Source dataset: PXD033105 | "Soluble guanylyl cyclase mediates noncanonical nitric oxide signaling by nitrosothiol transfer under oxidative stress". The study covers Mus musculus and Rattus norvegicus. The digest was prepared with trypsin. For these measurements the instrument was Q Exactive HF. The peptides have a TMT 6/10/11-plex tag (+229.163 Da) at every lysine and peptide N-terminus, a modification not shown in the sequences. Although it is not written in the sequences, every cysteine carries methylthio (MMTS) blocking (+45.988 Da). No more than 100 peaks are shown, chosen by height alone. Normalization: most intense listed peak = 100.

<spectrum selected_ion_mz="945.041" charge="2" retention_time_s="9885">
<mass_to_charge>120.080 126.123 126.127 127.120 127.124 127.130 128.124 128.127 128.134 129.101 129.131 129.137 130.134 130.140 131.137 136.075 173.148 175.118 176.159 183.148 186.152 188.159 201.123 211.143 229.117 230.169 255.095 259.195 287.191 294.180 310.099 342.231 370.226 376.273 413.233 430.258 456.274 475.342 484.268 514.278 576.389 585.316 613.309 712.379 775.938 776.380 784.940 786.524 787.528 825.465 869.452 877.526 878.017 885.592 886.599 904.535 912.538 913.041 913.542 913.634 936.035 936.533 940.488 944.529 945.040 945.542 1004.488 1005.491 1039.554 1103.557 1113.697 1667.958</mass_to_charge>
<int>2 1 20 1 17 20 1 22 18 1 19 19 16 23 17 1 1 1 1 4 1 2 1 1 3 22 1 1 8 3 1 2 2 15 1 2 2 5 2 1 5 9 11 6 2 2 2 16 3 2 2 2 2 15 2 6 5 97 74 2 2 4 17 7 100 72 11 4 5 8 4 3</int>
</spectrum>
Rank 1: GM[+15.9949]NEVLDVPLTVK [confident]
Modified residues: oxidation on M2
Calculated monoisotopic mass: 1888.0745 Da
Matched intensity: 91%
Bond coverage: 7 of 12
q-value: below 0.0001
Source protein: tRNA-dihydrouridine(47) synthase [NAD(P)(+)]-like (Dus3l, Q3KRC5)
Taxon: Rattus norvegicus
Neutral mass: 1888.067 Da
Ion assignments: 376.27 y1+ | 475.34 y2+ | 576.39 y3+ | 786.52 y5+ | 885.59 y6+ | 1113.70 y8+ | 287.19 b1+ | 776.38 b5+ | 1004.49 b7+ | 1103.56 b8+ | 370.23 b2-CH4SO+ | 484.27 b3-CH4SO+ | 613.31 b4-CH4SO+ | 712.38 b5-CH4SO+ | 825.47 b6-CH4SO+ | 940.49 b7-CH4SO+ | 1039.55 b8-CH4SO+ | 259.20 a1+ | 913.04 precursor-CH4SO++ | 936.04 precursor-H2O++ | 936.53 precursor-NH3++ | 945.04 precursor++ | 230.17 tag ion | 126.12 reporter | 126.13 reporter | 127.12 reporter | 127.12 reporter | 127.13 reporter | 128.12 reporter | 128.13 reporter | 128.13 reporter | 129.13 reporter | 129.14 reporter | 130.13 reporter | 130.14 reporter | 131.14 reporter | 787.53 y5+ isotope | 886.60 y6+ isotope | 913.54 precursor-CH4SO++ isotope | 945.54 precursor++ isotope | 1005.49 b7+ isotope